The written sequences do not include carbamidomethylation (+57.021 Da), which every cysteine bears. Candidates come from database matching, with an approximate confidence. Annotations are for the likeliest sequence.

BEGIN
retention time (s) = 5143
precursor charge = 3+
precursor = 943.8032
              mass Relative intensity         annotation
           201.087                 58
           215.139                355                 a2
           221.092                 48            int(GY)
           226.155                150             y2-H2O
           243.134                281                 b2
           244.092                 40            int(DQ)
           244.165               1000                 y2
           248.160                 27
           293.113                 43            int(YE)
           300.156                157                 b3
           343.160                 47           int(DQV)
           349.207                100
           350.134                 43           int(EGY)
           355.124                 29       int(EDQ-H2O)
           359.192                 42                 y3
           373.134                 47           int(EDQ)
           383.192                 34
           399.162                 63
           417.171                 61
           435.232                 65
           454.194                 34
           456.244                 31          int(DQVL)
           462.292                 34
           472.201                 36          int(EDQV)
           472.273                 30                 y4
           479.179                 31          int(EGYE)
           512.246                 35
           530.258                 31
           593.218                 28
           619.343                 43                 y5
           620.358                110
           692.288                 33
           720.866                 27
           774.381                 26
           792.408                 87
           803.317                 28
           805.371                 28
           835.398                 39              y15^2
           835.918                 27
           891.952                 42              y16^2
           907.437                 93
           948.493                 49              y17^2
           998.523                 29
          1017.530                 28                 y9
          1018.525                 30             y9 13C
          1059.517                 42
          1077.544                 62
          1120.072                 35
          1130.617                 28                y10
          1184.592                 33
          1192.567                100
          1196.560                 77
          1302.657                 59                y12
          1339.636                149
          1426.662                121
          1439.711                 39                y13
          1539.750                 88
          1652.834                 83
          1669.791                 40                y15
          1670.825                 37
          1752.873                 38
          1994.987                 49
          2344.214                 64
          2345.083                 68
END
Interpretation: IEGYEDQVLITEHGDLGNGK[Acetyl]FLDPK (firm)
Modified residues: acetylation on K20
Formula: C126H193N31O43
Theoretical neutral mass: 2828.3869 Da
Mass error: +0.3 ppm
Intensity explained: 57%
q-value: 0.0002
Observed mass: 2828.388 Da

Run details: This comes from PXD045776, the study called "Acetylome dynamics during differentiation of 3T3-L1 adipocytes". Source organism: Mus musculus. Experimental condition: strain: 3T3-L1; material: differentiating adipocyte cells; extract: acetyl-lysine peptide immunoaffinity enrichment. The peptides come from proteins digested with trypsin. Spectra from Q Exactive HF.